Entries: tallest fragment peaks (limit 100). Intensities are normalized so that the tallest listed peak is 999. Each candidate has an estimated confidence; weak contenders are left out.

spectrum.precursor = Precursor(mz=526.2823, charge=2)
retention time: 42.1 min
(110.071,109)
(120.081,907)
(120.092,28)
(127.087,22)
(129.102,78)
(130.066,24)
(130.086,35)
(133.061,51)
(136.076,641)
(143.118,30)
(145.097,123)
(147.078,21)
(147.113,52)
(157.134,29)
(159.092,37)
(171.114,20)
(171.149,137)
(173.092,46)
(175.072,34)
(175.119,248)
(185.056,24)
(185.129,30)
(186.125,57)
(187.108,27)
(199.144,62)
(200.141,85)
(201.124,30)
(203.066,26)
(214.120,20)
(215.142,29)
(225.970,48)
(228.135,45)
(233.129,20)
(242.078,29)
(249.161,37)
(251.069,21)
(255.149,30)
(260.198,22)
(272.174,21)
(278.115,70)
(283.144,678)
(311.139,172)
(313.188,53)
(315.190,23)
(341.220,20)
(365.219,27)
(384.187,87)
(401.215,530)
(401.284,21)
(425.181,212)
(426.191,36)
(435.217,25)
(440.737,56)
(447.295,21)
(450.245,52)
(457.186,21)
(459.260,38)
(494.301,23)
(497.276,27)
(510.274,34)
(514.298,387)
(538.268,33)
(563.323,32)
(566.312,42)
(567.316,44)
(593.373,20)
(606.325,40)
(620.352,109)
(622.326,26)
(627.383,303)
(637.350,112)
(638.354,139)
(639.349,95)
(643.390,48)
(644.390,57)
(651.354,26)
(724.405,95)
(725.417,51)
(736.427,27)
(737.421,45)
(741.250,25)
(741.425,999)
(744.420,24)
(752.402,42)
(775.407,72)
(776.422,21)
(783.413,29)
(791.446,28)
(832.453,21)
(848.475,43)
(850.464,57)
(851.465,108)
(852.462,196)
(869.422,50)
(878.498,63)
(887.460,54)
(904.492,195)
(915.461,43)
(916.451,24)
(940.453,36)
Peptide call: FYNLLPER (confidence 0.99)
Monoisotopic mass: 1050.5498 Da; Error: +0.2 ppm; Backbone bonds with an ion: 6 of 7; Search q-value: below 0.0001; Measured neutral mass: 1050.550 Da
Interpreted peaks:
ion	m/z
F immonium	120.081
Y immonium	136.076
y(1)+	175.119
internal-NL-CO	200.141
internal-NL	228.135
internal-YN	278.115
a(2)+	283.144
b(2)+	311.139
internal-NLL	341.220
y(3)-NH3+	384.187
y(3)+	401.215
b(3)+	425.181
y(4)-NH3+	497.276
a(4)+	510.274
y(4)+	514.298
b(4)+	538.268
y(5)+	627.383
b(5)+	651.354
y(6)-NH3+	724.405
y(6)+	741.425
y(7)-NH3+	887.460
y(7)+	904.492

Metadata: The sample was prepared from Scophthalmus maximus. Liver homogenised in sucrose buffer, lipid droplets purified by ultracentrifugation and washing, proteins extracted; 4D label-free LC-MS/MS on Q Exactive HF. Conditions of this sample: material: liver lipid droplets; time: 48 hours post-injection; treatment: PBS injection (control). The proteins underwent trypsin digestion. Precursors were fragmented using HCD; instrument: Q Exactive HF.